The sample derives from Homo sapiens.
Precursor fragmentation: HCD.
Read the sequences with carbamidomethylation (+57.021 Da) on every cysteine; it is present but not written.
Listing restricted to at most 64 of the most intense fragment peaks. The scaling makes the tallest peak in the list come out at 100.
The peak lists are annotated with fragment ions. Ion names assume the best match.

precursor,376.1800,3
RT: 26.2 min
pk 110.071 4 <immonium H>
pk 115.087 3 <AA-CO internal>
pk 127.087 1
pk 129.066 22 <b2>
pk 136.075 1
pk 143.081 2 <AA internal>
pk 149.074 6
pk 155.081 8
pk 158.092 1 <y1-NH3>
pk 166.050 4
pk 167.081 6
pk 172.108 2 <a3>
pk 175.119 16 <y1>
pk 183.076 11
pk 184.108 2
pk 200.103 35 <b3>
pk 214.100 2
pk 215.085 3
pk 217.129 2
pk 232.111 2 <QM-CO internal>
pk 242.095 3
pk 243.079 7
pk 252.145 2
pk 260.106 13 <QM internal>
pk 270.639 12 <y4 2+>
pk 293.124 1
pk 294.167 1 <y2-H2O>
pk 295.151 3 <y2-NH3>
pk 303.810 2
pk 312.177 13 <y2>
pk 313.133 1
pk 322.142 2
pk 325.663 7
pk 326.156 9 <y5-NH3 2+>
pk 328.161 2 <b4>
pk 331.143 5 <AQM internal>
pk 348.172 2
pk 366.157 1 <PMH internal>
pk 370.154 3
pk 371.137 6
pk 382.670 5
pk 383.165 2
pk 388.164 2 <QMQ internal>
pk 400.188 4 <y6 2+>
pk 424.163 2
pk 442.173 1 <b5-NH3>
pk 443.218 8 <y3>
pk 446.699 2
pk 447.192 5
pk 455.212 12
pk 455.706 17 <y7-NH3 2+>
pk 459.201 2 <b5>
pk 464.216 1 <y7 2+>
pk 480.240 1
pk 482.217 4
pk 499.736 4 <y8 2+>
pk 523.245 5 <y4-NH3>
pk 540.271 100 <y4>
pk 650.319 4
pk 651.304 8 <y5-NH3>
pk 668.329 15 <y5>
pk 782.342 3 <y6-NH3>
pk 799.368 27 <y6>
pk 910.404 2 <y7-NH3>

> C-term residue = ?
The residue is arginine (R).

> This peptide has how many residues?
10 residues.

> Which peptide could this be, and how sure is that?
GAAQMQPMHR, probability 99%